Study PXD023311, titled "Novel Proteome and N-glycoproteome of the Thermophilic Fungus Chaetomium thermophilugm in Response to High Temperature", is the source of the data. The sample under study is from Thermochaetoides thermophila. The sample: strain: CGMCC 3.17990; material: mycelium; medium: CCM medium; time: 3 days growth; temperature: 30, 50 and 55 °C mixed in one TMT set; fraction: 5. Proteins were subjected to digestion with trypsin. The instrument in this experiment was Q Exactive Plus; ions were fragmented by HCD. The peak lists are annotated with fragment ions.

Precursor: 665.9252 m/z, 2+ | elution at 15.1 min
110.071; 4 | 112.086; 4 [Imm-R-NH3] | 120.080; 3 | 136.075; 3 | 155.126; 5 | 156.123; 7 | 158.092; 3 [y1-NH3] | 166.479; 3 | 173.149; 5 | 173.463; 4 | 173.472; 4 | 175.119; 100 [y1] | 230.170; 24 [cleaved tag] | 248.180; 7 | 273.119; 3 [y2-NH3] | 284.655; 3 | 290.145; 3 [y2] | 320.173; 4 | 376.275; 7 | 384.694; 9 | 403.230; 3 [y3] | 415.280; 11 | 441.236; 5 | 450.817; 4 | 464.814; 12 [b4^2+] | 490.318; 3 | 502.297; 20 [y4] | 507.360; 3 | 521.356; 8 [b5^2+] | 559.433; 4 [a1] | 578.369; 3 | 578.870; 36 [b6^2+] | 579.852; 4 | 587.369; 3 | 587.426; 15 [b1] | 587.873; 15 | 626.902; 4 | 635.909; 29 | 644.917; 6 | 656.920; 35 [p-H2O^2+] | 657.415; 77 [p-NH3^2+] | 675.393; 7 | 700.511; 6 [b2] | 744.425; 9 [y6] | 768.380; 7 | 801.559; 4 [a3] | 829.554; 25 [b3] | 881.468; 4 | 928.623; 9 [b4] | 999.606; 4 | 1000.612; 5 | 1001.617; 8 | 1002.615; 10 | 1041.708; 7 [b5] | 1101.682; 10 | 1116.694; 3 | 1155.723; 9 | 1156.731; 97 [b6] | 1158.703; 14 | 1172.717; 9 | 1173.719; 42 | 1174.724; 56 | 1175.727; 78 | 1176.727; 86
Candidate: [TMT6plex]-K[TMT6plex]LEVIDR
Estimated confidence: 0.99
PTMs: a TMT 6/10/11-plex tag on the N-terminus and a TMT 6/10/11-plex tag on K1; Formula: C54[13C]8H109N13[15N]2O16; Mass error: -2.1 ppm; Share of listed intensity explained: 50%; Cleavages seen: 6 of 6; Protein: Eukaryotic translation initiation factor 3 subunit D (CTHT_0003590, G0RZN4); Taxon: Chaetomium thermophilum; Order not fixed by the main ion series: none